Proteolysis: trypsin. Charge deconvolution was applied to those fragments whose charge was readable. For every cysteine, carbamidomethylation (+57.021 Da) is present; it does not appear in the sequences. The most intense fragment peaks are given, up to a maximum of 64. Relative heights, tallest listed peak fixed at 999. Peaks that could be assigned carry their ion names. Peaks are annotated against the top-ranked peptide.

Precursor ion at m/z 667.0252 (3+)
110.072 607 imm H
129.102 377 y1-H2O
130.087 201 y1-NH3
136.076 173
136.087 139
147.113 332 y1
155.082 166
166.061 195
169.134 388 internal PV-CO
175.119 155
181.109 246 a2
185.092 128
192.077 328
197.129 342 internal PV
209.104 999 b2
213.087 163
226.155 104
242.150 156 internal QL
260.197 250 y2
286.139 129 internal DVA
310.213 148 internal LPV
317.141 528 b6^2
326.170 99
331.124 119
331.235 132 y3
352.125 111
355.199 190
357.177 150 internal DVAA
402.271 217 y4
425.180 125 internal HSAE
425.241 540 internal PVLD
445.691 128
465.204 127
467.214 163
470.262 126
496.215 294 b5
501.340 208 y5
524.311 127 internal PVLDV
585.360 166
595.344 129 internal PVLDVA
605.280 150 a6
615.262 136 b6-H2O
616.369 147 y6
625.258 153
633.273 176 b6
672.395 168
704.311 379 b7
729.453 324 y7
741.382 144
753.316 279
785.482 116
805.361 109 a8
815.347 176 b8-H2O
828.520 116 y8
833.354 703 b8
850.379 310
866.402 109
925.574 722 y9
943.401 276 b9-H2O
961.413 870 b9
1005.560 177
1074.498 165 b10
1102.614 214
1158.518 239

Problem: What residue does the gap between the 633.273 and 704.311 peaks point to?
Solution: Gap of 71.038 observed, consistent with residue mass 71.037 for alanine (A).

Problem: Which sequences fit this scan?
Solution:
1) AHSAEHAEQLPVLDVAALK (0.99)

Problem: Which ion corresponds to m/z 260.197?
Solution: m/z 260.197 is due to y2, that is, the last 2 residues (LK), charge 1+.

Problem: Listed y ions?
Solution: y1, y2, y3, y4, y5, y6, y7, y8 and y9.